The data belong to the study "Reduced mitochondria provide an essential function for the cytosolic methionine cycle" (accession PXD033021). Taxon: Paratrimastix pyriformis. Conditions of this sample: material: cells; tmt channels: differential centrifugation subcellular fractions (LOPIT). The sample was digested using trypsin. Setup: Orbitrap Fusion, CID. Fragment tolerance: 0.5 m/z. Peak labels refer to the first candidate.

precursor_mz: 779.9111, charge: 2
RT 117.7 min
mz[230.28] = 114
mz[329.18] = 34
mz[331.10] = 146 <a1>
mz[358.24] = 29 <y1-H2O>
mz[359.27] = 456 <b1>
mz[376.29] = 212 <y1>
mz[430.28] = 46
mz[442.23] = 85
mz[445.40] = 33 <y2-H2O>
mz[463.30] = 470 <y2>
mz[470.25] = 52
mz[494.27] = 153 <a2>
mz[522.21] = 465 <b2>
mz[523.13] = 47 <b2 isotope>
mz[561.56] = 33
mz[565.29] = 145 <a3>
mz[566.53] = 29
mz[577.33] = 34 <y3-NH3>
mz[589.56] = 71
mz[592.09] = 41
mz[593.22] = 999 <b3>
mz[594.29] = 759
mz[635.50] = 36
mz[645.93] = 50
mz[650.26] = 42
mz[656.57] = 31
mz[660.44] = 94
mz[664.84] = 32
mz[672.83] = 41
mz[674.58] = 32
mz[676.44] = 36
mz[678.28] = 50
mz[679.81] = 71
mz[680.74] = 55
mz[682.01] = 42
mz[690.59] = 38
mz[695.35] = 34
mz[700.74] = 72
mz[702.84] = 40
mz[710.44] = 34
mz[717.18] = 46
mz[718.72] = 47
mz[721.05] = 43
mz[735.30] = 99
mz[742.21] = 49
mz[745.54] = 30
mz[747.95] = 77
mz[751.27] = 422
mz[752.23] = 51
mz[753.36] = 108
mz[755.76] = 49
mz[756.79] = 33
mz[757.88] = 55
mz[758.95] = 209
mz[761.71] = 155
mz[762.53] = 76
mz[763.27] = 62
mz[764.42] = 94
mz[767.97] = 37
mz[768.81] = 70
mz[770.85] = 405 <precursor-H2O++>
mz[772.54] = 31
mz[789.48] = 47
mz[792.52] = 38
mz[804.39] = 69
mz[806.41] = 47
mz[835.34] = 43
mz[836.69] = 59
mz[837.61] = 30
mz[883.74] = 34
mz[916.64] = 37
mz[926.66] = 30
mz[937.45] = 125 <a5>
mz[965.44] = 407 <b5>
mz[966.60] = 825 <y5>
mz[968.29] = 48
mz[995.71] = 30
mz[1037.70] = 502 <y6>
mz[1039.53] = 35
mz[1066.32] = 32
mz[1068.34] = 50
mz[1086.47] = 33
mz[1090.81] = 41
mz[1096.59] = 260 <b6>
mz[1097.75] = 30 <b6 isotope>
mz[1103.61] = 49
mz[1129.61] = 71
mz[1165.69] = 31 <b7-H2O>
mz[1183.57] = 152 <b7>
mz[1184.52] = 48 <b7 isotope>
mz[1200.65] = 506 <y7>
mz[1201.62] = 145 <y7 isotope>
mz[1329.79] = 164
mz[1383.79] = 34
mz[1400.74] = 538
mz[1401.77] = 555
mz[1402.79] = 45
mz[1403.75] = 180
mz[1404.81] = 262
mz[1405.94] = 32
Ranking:
#1 [TMT6plex]-EYAWWMSK[TMT6plex] [99%]
Modifications: a TMT 6/10/11-plex tag on the N-terminus and a TMT 6/10/11-plex tag on K8
Chemical formula: C69[13C]8H109N13[15N]2O17S
Precursor error: +1.3 ppm
Backbone bonds with an ion: 6 of 7
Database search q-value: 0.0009
Source protein: Trehalase (PAPYR_6111, A0ABQ8UFV5)
Position in protein: 263-270
Species: Paratrimastix pyriformis
Neutral mass: 1557.808 Da
Order not fixed by the main ion series: none